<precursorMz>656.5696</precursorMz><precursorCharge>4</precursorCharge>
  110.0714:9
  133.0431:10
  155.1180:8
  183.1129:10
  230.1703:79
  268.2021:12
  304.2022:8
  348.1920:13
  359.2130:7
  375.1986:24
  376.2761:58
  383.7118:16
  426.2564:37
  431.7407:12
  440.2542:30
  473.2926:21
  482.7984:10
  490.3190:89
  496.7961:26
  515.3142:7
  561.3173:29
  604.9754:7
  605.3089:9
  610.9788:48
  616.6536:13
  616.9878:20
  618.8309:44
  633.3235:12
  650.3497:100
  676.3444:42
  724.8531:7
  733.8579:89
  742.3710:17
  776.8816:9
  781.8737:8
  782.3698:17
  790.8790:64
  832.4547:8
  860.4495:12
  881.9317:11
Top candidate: (+229.16)-ERHNIIEDDDNIS(+79.97)LC(+57.02)NK(+229.16) (confidence 99%)
Modified residues: a TMT 6/10/11-plex tag on the N-terminus, phosphorylation on S13, carbamidomethylation on C15 and a TMT 6/10/11-plex tag on K17
Calculated monoisotopic mass: 2622.2515 Da
Intensity explained: 78%
Bond coverage: 13 of 16
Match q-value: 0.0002
Protein match: Chloroquine resistance marker protein (PF3D7_1343800, C0H5G6)
Position in protein: 2385-2401
Organism: Plasmodium falciparum
Ion assignments: 376.28 [y1], 490.32 [y2], 650.35 [y3], 359.21 [b1], 515.31 [b2], 383.71 [b4++], 440.25 [b5++], 496.80 [b6++], 561.32 [b7++], 618.83 [b8++], 676.34 [b9++], 733.86 [b10++], 790.88 [b11++], 473.29 [y2-NH3], 633.32 [y3-NH3], 832.45 [y5-H3PO4], 375.20 [b4-NH3++], 431.74 [b5-NH3++], 724.85 [b10-H2O++], 781.87 [b11-H2O++], 782.37 [b11-NH3++], 881.93 [b13-H3PO4++], 110.07 [immonium H], 133.04 [immonium C(cam)], 230.17 [tag ion]

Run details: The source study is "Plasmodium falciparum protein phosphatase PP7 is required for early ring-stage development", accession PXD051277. This sample is of Plasmodium falciparum 3D7 origin. Sample conditions: strain: 3D7 DiCre PP7-HA:loxP; material: schizonts (saponin-lysed parasite pellet); medium: RPMI 1640 with Albumax II in human erythrocytes; extract: SMOAC phosphopeptide enrichment, basic reversed-phase fractionation; tmt channels: vehicle (DMSO) vs rapamycin-induced PP7 disruption, 5 each; fraction: fraction 4. Proteins were subjected to digestion with trypsin. Acquisition: HCD on Orbitrap Eclipse.